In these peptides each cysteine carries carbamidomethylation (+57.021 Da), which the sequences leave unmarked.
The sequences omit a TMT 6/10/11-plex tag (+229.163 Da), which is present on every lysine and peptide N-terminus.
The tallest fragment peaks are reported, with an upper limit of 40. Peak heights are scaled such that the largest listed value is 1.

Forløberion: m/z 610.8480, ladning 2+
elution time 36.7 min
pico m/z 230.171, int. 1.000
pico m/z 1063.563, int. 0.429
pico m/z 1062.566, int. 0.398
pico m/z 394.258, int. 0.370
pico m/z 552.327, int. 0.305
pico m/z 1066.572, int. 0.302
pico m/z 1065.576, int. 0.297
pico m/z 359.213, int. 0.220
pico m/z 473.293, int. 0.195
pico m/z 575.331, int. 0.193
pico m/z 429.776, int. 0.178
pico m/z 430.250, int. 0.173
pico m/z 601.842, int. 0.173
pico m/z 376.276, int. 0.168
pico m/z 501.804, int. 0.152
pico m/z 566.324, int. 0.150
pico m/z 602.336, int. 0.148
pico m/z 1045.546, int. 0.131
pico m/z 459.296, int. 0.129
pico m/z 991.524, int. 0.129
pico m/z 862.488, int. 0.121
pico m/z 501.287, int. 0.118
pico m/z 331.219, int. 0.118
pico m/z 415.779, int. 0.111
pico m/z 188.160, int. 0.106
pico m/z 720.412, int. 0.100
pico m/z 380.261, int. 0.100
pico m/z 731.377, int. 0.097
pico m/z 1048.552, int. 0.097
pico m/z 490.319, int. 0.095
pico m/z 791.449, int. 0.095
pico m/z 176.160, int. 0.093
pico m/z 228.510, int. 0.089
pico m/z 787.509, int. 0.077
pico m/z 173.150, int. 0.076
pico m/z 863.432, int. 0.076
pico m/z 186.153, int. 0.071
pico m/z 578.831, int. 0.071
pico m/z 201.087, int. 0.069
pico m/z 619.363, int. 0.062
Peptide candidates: {"EAATENK": "99%"}
Mods: only the fixed ones; Formula: C46[13C]8H91N11[15N]2O18; Precursor error: +0.0 ppm; Explained intensity: 41%; Protein: Homoserine dehydrogenase (HOM6, P31116); Precursor neutral mass: 1219.681 Da; Order not fixed by the main ion series: none
Identified fragments: y1 = 376.28, y2 = 490.32, y3 = 619.36, y4 = 720.41, y5 = 791.45, y6 = 862.49, b1 = 359.21, b2 = 430.25, b3 = 501.29, b4 = 602.34, b5 = 731.38, a1 = 331.22, a3 = 473.29, precursor-H2O++ = 601.84, cleaved tag = 230.17

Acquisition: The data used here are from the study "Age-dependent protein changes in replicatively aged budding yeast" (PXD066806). The biological material was derived from Saccharomyces cerevisiae. Sample conditions: strain: BY4743 (diploid); material: isolated nuclei. The protease here was trypsin. Spectra were acquired on Q Exactive.